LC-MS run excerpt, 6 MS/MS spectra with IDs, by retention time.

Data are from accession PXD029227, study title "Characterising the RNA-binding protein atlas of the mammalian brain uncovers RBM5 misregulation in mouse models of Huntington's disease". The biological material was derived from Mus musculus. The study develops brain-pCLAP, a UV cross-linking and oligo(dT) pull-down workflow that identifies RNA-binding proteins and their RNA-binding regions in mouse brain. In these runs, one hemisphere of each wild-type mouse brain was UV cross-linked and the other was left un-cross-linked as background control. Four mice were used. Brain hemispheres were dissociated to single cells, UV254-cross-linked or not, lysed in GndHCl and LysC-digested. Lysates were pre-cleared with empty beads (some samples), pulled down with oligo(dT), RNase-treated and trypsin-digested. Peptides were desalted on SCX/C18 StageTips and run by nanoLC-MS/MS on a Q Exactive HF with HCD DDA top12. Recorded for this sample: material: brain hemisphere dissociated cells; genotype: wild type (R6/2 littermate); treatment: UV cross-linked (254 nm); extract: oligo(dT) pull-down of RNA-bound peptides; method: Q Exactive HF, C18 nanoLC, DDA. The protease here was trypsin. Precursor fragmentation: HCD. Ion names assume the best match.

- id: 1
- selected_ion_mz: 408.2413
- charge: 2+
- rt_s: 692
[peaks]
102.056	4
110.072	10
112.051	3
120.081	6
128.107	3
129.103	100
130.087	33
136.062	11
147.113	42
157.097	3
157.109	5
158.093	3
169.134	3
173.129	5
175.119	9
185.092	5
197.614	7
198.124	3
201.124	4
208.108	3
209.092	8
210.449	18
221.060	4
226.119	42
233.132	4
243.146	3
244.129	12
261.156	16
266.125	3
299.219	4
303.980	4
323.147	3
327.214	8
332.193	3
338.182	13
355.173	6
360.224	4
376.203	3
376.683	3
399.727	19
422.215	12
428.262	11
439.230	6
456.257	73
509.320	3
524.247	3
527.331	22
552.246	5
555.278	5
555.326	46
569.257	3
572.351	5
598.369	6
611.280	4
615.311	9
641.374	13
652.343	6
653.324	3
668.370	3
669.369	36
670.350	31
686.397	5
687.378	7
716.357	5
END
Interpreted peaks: y1-H2O+ at 129.103 | b4+ at 456.257 | b5+ at 555.326 | y1+ at 147.113 | b6+ at 669.369 | y1-NH3+ at 130.087 | a5+ at 527.331 | p-NH3++ at 399.727 | y2+ at 261.156 | a6+ at 641.374 | y2-NH3+ at 244.129 | a4+ at 428.262 | b3+ at 327.214 | b4-NH3+ at 439.230 | b6-NH3+ at 652.343 | imm. E at 102.056 | y3+ at 360.224 | a3+ at 299.219 | y2-H2O+ at 243.146
Sequence: RGLEVNK
Probability: 95%

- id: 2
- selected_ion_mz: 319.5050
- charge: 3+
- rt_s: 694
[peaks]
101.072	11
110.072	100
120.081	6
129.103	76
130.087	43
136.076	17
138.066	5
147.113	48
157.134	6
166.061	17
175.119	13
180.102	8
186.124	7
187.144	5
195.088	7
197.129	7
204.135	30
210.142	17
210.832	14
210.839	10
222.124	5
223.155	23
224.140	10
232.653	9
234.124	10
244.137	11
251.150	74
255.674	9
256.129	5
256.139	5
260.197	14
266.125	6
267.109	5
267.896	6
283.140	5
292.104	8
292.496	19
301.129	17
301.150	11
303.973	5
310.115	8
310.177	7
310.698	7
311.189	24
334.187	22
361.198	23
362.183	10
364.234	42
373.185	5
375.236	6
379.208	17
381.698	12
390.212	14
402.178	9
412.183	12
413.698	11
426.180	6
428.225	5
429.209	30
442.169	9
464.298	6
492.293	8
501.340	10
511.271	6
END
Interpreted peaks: imm. H at 110.072 | y1-H2O+ at 129.103 | b2+ at 251.150 | y1+ at 147.113 | y1-NH3+ at 130.087 | b3+ at 364.234 | y4-NH3+ at 429.209 | y2+ at 204.135 | a2+ at 223.155 | y7-NH3++ at 413.698 | imm. Q at 101.072 | y3-NH3+ at 301.150 | y2-H2O+ at 186.124 | b4+ at 511.271 | y4-H2O+ at 428.225 | b4++ at 256.139
Sequence: IHLM(+15.99)QNGK
Probability: 99%

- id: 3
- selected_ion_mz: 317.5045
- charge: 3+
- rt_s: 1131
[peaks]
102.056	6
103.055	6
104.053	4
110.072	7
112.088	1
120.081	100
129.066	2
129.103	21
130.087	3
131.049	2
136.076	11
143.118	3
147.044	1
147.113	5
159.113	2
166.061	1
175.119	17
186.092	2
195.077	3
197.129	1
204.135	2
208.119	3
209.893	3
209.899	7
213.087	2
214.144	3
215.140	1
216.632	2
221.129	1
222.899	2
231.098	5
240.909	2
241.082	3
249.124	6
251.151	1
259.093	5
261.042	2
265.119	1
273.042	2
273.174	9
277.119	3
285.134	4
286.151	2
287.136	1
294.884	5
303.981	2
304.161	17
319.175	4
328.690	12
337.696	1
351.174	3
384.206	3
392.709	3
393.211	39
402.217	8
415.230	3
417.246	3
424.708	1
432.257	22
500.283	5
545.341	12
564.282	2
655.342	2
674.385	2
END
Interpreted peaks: imm. F at 120.081 | y6-H2O++ at 393.211 | y3+ at 432.257 | y1+ at 175.119 | y2+ at 304.161 | y5-H2O++ at 328.690 | y4+ at 545.341 | y4++ at 273.174 | y6++ at 402.217 | imm. E at 102.056 | a2+ at 249.124 | internal EE-CO at 231.098 | internal EE at 259.093 | b2+ at 277.119 | y3-NH3++ at 208.119 | internal EE-H2O at 241.082 | y3-NH3+ at 415.230 | y5+ at 674.385 | y3++ at 216.632 | y2-H2O+ at 286.151 | y5++ at 337.696 | y2-NH3+ at 287.136 | imm. R-NH3 at 112.088
Sequence: FEEIKER
Probability: 99%

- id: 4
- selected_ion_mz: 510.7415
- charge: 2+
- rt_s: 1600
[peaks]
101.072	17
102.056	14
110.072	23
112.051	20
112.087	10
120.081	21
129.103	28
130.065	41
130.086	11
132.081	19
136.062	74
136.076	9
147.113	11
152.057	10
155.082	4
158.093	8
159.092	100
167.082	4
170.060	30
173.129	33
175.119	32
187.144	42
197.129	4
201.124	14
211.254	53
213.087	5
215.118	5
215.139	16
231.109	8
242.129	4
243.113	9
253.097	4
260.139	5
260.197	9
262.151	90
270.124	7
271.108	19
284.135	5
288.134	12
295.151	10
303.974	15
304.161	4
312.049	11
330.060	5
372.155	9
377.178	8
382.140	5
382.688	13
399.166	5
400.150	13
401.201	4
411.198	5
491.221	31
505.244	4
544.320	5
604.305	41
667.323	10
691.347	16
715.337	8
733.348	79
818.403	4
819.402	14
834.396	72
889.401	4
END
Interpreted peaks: imm. W at 159.092 | y2+ at 262.151 | y6+ at 733.348 | y7+ at 834.396 | y5+ at 604.305 | y1+ at 175.119 | y4+ at 491.221 | imm. E at 102.056 | b2+ at 288.134 | imm. R-NH3 at 112.087 | y3+ at 377.178 | y6-H2O+ at 715.337 | y1-NH3+ at 158.093 | b2-H2O+ at 270.124 | a2+ at 260.139 | b3-H2O+ at 399.166
Sequence: WTEINDSR
Probability: 99%

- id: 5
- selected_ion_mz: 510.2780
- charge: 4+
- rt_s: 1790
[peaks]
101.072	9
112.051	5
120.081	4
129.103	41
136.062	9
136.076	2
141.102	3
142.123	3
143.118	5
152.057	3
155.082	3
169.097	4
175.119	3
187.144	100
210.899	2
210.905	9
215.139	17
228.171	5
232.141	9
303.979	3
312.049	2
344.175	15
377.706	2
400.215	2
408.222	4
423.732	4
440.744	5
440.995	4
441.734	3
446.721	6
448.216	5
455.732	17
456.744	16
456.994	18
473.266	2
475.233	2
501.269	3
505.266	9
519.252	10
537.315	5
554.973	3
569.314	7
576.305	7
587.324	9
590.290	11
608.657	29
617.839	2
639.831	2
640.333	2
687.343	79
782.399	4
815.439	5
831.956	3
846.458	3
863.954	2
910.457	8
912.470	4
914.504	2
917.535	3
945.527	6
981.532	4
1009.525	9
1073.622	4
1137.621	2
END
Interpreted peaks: a2+ at 187.144 | y7+ at 687.343 | y17+++ at 608.657 | y17++++ isotope at 456.994 | b2+ at 215.139 | y17++++ at 456.744 | y7++ at 344.175 | y6+ at 590.290 | y5+ at 519.252 | imm. Q at 101.072 | y2+ at 232.141 | y16+++ at 576.305 | y8+ at 815.439 | y4+ at 448.216 | internal VK at 228.171 | internal PA at 169.097 | y8++ at 408.222 | internal PA-CO at 141.102 | y16-CH4SO++ at 831.956 | y1+ at 175.119 | internal PG at 155.082 | y16++ at 863.954 | y9+ at 914.504
Sequence: TLPGM(+15.99)NRPIQVKPAASEGR
Probability: 99%

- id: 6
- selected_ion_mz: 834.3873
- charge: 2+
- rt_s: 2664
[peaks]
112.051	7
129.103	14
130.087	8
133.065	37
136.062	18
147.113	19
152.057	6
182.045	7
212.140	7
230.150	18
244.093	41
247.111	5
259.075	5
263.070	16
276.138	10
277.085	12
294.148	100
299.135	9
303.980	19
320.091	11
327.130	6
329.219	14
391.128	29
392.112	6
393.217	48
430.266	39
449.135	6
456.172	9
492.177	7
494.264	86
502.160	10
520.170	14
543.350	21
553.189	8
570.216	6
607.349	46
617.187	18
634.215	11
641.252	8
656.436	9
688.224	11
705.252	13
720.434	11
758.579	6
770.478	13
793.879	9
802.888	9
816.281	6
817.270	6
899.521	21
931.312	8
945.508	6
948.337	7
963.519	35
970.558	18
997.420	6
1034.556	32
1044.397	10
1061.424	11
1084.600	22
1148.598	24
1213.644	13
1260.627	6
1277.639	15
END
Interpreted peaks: y2+ at 294.148 | y4+ at 494.264 | y3+ at 393.217 | y5+ at 607.349 | b3+ at 244.093 | y4-CH4SO+ at 430.266 | y8+ at 963.519 | y9+ at 1034.556 | b4+ at 391.128 | y10+ at 1148.598 | y10-CH4SO+ at 1084.600 | y5-CH4SO+ at 543.350 | y8-CH4SO+ at 899.521 | y1+ at 147.113 | y9-CH4SO+ at 970.558 | y2-CH4SO+ at 230.150 | b6-NH3+ at 617.187 | internal DM(+15.99) at 263.070 | y11+ at 1277.639 | y1-H2O+ at 129.103 | y3-CH4SO+ at 329.219 | b5+ at 520.170 | y7-CH4SO+ at 770.478 | b7+ at 705.252 | y11-CH4SO+ at 1213.644 | internal M(+15.99)E at 277.085 | b7-NH3+ at 688.224 | internal GDM(+15.99) at 320.091 | b6+ at 634.215 | y6+ at 720.434 | b10+ at 1061.424 | b5-H2O+ at 502.160 | y2-H2O+ at 276.138 | b10-NH3+ at 1044.397 | b5-CH4SO+ at 456.172 | y6-CH4SO+ at 656.436 | y1-NH3+ at 130.087 | b7-CH4SO+ at 641.252 | b9-NH3+ at 931.312 | a5+ at 492.177 | b9+ at 948.337 | b4-CH4SO+ at 327.130 | b6-CH4SO+ at 570.216 | internal GDM(+15.99)E at 449.135 | internal DM(+15.99)E at 392.112 | b10-CH4SO+ at 997.420 | y8-H2O+ at 945.508 | b8-NH3+ at 817.270 | b8-H2O+ at 816.281 | internal VM(+15.99) at 247.111 | internal M(+15.99)E-H2O at 259.075
Sequence: AGDM(+15.99)ENAENILTVM(+15.99)K
Probability: 99%